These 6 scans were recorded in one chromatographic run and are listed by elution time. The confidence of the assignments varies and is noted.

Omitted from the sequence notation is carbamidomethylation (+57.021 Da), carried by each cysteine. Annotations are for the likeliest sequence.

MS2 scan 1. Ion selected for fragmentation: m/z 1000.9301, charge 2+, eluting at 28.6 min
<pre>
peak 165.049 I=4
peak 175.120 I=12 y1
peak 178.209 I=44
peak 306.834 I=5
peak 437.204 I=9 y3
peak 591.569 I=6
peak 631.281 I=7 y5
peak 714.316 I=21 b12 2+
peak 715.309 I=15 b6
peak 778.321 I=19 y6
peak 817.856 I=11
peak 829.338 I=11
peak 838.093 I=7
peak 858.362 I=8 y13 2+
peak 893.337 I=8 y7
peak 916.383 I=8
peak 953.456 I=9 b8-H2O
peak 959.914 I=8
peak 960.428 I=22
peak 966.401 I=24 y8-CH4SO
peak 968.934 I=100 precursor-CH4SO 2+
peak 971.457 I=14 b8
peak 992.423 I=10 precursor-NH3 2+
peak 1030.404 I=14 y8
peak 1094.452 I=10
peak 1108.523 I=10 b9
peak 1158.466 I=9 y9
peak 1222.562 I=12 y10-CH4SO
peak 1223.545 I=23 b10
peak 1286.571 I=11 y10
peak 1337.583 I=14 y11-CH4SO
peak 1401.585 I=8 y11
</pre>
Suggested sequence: IGDQWDKQHDM[+15.9949]GHMMR
Assignment confidence: 0.95
Formula: C82H125N27O26S3
Bond coverage: 11 of 15
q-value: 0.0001
Residues the ladder does not order: I1-D3, Q4-W5

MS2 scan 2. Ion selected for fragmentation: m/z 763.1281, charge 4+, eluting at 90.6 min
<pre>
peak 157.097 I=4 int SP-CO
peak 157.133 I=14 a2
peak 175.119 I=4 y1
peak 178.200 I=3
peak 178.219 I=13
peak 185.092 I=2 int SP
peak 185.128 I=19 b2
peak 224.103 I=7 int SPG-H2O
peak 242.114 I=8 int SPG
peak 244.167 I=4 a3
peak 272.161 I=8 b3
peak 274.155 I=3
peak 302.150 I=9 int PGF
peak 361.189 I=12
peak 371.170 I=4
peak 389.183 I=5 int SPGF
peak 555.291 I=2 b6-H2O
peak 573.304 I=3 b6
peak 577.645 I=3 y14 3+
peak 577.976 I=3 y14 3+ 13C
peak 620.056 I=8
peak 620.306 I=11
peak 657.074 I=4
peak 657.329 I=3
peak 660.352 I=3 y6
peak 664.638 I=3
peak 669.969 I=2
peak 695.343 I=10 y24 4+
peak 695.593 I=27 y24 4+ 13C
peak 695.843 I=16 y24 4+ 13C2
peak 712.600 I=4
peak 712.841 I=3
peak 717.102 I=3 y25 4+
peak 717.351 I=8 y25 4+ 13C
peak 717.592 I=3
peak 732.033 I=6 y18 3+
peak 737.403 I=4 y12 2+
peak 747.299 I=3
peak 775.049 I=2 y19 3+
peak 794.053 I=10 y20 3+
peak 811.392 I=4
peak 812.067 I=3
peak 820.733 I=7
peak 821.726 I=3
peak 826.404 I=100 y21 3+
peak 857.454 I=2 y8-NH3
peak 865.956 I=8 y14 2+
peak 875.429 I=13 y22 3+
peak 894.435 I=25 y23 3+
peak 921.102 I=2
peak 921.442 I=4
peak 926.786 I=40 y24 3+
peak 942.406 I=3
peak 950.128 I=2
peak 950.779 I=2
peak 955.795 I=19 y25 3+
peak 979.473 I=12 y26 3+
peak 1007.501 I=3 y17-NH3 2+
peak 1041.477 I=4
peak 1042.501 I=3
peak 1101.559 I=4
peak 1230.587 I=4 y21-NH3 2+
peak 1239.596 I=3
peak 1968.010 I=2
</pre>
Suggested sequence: LASPGFPGEYANDQERRWTLTAPPGYR
Assignment confidence: 0.95
Formula: C137H201N39O41
Bond coverage: 13 of 26
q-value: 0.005
Residues the ladder does not order: Y10-D13, Q14-E15, R16-T21, A22-Y26

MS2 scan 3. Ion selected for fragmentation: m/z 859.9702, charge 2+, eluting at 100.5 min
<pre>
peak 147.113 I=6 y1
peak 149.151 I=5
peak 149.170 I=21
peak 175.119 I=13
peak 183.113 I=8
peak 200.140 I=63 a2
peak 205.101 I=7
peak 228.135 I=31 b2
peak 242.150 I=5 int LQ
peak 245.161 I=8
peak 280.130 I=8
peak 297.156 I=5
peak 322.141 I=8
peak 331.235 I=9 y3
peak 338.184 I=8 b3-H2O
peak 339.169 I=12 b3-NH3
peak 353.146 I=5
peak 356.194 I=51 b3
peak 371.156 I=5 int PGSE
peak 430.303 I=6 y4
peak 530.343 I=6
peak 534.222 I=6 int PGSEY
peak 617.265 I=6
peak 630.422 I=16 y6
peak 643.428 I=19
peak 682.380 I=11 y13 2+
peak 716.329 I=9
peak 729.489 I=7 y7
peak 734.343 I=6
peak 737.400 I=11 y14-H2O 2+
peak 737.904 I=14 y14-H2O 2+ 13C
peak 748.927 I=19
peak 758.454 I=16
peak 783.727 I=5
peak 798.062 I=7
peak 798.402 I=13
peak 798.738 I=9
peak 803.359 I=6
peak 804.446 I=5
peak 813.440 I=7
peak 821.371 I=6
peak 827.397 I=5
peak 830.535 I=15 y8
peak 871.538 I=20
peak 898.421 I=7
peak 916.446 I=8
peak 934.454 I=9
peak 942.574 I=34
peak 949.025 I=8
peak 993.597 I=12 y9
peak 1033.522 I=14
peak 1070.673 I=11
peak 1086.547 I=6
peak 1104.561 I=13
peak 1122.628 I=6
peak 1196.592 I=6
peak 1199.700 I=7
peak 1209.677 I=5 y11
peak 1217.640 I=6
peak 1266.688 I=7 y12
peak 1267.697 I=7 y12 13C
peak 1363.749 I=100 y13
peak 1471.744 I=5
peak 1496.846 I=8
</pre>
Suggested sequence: NLQPGSEYTVSLVAIK
Assignment confidence: 0.99
Formula: C77H127N19O25
Bond coverage: 11 of 15
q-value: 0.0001
Residues the ladder does not order: N1-L2, S6-E7, S11-L12, A14-I15

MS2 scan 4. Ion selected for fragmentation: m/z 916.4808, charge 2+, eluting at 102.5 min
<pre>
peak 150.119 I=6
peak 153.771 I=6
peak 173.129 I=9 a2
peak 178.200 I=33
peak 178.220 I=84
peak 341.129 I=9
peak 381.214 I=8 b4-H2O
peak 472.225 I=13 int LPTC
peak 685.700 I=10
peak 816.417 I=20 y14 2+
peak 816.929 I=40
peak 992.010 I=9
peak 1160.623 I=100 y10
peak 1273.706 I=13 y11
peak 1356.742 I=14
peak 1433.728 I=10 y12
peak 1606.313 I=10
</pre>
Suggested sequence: SLPTCLPVCGLPKFSR
Assignment confidence: 0.90
Formula: C81H134N22O22S2
Bond coverage: 4 of 15
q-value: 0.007
Residues the ladder does not order: S1-L2, P3-T4, P7-R16

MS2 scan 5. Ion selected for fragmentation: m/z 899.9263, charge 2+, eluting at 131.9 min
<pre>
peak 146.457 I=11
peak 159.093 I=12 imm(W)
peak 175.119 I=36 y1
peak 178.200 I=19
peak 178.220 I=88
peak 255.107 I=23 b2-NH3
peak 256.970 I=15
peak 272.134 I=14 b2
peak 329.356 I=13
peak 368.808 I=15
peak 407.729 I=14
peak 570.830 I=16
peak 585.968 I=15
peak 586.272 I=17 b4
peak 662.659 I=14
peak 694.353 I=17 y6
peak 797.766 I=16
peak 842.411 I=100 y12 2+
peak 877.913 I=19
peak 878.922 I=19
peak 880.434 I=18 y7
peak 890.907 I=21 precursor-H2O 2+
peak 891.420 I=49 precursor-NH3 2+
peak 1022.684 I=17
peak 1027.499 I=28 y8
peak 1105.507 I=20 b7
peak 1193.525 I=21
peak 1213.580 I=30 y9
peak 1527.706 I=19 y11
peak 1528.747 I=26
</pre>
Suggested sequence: DRWQWFWSPSTFR
Assignment confidence: 0.99
Formula: C87H111N23O20
Bond coverage: 7 of 12
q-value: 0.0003
Residues the ladder does not order: W3-Q4, S8-F12

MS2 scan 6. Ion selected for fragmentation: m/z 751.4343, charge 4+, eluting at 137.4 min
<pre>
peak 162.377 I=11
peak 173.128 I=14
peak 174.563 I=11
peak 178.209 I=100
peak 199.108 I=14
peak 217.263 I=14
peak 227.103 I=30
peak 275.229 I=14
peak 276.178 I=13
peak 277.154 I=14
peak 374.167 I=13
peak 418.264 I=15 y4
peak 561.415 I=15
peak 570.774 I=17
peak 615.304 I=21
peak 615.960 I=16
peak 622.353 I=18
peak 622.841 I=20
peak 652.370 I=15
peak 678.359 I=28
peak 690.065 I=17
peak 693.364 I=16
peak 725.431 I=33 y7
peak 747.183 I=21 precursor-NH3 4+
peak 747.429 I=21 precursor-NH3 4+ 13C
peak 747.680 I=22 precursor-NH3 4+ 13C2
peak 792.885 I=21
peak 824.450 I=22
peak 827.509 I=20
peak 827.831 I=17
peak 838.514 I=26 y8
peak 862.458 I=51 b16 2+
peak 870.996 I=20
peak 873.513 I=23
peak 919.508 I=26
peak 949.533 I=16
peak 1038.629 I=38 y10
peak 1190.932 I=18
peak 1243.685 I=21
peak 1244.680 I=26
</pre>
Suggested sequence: SANLHLPRLAITGTYDLKTVLGHLGITK
Assignment confidence: 0.60

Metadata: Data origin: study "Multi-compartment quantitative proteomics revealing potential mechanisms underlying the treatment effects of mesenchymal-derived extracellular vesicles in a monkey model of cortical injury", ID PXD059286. Taxonomy: Macaca mulatta. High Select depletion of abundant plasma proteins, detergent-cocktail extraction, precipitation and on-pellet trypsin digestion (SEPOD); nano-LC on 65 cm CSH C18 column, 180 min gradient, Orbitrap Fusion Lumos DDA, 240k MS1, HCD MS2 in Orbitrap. Sample details: material: depleted plasma; health: cortical injury of primary motor cortex; time: 14 days after injury (before second infusion). Enzymatic digestion was performed using trypsin. Spectra from Orbitrap Fusion Lumos, fragmentation method HCD.